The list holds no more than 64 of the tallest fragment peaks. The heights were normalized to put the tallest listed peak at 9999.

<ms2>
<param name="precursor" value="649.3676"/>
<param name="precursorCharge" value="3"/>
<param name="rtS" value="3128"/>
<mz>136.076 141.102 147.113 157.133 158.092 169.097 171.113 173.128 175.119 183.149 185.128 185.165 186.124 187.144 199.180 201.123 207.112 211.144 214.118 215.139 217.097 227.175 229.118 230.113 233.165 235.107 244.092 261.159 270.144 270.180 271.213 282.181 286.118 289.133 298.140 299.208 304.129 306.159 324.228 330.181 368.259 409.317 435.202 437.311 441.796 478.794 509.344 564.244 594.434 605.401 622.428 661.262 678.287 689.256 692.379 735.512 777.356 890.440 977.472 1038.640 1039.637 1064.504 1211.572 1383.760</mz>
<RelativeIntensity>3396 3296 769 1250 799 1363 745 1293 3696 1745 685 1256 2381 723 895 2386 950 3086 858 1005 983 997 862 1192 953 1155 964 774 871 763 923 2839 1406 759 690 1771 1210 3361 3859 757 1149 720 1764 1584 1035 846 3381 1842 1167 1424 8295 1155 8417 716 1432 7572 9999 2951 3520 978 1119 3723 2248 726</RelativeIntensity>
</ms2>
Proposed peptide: (+57.02)-KIPLIIFSSLVNEEMR
Probability: 80%
Not ruled out: K(+57.02)IPLIIFSSLVNEEMR (prob. 10%)
The site of the modification is ambiguous.
Observed mass: 1945.081 Da
Peak identities, taking the likeliest candidate: [(777.36, "y6"), (678.29, "y5"), (622.43, "b5"), (735.51, "b6"), (324.23, "internal IPL"), (1064.50, "y9"), (175.12, "y1"), (977.47, "y8"), (509.34, "b4"), (306.16, "y2"), (141.10, "b2-18(2+)"), (211.14, "internal IP"), (890.44, "y7"), (282.18, "b2-17"), (201.12, "internal SL"), (186.12, "b1"), (1211.57, "y10"), (564.24, "y4"), (299.21, "b2"), (435.20, "y3"), (183.15, "internal IP-28"), (437.31, "internal IPLI"), (605.40, "b5-17"), (173.13, "internal SL-28"), (594.43, "a5"), (235.11, "internal FS"), (661.26, "y5-17"), (368.26, "b6(2+)"), (1039.64, "b9-18 M+1"), (441.80, "b7(2+)"), (227.18, "internal LI"), (217.10, "internal FS-18"), (1038.64, "b9-18"), (244.09, "internal NE"), (233.17, "internal IF-28"), (207.11, "internal FS-28"), (271.21, "a2"), (199.18, "internal LI-28"), (214.12, "internal VN"), (158.09, "y1-17"), (261.16, "internal IF"), (289.13, "y2-17")]

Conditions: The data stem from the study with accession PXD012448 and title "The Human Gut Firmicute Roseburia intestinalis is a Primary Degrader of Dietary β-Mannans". Species of origin: Roseburia intestinalis L1-82. Sample details: strain: L1-82; genome: PRJNA30005; medium: YCFA with 0.5% glucose; time: mid-exponential phase. Proteins were subjected to digestion with trypsin. Spectra from Q Exactive, fragmentation method HCD.